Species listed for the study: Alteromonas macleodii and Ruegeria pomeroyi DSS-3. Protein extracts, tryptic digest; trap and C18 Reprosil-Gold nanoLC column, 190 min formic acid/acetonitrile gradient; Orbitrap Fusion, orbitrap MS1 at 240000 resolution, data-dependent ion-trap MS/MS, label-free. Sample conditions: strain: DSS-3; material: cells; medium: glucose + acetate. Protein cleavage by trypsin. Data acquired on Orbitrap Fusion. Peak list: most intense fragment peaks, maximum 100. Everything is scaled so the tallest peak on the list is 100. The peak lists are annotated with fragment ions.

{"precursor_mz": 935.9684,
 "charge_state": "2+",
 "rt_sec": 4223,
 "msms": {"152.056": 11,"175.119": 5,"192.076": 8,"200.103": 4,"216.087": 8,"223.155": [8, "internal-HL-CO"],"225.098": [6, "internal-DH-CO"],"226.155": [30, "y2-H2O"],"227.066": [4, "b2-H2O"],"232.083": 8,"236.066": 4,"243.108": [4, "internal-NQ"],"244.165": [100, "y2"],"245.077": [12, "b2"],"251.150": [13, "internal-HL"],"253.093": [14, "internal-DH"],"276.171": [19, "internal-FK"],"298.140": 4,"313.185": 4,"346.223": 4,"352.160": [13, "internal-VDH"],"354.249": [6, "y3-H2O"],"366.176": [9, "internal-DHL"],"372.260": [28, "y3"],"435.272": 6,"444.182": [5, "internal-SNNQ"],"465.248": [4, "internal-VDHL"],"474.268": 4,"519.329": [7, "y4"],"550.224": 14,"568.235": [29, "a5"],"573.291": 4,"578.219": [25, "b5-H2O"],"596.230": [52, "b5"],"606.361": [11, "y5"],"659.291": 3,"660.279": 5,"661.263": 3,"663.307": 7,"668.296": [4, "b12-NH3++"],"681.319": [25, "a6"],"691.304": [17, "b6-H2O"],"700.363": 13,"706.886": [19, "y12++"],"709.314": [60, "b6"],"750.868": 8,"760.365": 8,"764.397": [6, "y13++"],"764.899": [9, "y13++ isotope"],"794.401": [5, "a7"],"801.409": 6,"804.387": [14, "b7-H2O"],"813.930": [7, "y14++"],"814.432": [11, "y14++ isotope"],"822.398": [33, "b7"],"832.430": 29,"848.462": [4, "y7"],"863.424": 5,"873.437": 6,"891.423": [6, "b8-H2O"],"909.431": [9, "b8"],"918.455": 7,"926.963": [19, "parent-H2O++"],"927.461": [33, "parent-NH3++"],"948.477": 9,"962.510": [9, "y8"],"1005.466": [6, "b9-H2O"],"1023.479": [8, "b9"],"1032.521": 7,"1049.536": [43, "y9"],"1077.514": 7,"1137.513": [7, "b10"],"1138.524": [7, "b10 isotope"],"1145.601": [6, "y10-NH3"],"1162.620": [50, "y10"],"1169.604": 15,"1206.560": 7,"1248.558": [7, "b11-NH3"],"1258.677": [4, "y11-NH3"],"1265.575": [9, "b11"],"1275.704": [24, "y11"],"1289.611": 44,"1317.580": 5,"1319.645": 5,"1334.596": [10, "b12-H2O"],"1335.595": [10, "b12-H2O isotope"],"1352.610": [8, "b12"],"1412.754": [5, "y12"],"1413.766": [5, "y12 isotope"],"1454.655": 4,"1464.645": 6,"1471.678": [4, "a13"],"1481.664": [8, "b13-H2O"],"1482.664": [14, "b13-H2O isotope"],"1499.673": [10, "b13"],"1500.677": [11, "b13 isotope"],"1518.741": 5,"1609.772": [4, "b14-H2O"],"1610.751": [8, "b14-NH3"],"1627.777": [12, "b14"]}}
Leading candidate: EDVDHLLSNNQSFKPK
Chance of being right: 99%
Modified residues: none
Molecular formula: C81H127N23O28
Calculated monoisotopic mass: 1869.9221 Da
Error: +0.1 ppm
Intensity explained: 76%
Bonds covered: 13 of 15
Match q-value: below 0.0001
Source protein: BNR/Asp-box repeat domain protein (SPO2210, Q5LRB9)
Protein positions: 437-452
Taxon: Ruegeria pomeroyi
Observed mass: 1869.922 Da